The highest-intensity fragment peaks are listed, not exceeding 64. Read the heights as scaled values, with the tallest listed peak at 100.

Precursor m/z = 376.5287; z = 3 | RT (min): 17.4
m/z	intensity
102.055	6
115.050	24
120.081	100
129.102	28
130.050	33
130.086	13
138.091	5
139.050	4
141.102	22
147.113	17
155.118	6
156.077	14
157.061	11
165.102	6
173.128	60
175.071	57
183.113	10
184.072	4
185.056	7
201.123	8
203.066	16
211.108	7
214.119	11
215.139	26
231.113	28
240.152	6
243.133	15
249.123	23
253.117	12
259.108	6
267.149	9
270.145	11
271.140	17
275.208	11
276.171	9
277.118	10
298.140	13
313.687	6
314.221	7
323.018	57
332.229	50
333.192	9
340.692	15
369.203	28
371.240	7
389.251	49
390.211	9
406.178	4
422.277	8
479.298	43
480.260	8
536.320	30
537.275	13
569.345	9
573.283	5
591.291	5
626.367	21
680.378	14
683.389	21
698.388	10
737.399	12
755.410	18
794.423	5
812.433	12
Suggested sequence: DSIEFFK(gg)K (secure)
Calculated monoisotopic mass: 1126.5659 Da
Bonds covered: 6 of 7
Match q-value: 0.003
Order taken from the database: D1-S2
Peak labels:
- 102.055: immonium E
- 120.081: immonium F
- 129.102: y_1-H2O
- 130.086: y_1-NH3
- 147.113: y_1
- 175.071: a_2
- 185.056: b_2-H2O
- 203.066: b_2
- 298.140: b_3-H2O
- 371.240: y_2-H2O
- 389.251: y_2
- 536.320: y_3
- 537.275: int(IEFF)
- 683.389: y_4
- 794.423: y_5-H2O
- 812.433: y_5

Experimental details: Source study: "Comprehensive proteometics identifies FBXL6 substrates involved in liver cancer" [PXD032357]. The sample was obtained from Mus musculus. Protein digestion was performed with trypsin. Peptides were fragmented with HCD and the spectra were recorded on Orbitrap Fusion.